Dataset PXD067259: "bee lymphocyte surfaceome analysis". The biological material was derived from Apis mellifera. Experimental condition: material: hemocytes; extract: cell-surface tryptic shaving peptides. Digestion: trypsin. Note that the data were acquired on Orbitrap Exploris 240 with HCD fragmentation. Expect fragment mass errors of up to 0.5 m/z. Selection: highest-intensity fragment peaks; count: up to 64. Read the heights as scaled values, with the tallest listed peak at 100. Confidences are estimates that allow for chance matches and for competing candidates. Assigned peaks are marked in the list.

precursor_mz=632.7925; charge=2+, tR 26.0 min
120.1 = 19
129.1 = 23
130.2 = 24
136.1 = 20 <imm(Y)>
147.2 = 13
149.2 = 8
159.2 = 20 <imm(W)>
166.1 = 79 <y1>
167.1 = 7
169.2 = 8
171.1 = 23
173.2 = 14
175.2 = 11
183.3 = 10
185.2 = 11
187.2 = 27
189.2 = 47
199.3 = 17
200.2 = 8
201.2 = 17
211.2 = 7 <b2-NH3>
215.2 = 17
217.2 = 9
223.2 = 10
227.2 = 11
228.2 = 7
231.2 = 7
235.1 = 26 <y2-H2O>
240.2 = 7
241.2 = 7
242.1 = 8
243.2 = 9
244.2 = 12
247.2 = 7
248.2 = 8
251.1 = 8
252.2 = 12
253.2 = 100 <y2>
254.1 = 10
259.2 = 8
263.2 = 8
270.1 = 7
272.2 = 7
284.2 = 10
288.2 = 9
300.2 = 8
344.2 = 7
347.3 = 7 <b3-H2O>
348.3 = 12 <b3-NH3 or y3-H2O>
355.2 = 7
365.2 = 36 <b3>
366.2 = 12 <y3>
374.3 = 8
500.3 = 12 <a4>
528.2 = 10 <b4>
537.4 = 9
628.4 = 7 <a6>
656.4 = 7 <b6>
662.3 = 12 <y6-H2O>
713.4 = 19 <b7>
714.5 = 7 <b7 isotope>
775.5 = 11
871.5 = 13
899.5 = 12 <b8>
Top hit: LNHYGAGWLSM(ox)
P(correct): 99%
Formula: C57H81N15O16S | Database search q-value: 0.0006 | Source protein: Peptidyl-prolyl cis-trans isomerase (Ppib, A0A7M6UEA8) | Observed mass: 1263.570 Da | Termini: one end was not made by the enzyme | Order not shown by the fragments: L1-H3, G5-A6